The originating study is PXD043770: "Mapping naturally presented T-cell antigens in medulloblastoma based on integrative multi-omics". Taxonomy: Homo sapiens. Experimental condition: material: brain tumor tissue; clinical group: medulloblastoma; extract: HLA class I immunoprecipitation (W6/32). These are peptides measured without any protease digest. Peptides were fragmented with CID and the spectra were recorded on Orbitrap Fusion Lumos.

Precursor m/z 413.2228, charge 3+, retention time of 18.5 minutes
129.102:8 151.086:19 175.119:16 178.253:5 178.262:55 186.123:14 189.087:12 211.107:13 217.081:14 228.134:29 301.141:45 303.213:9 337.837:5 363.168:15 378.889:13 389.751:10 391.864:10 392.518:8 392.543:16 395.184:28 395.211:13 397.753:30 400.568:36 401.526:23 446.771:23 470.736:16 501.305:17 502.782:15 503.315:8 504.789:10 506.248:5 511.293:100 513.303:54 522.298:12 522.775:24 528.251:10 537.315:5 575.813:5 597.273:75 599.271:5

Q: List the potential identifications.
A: SENELKKAYR, probability 0.99

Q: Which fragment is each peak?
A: 511.29 y8++, 175.12 y1, 502.78 y8-NH3++, 217.08 b2, 189.09 a2, 389.75 y6++, 575.81 y9++, 537.32 y4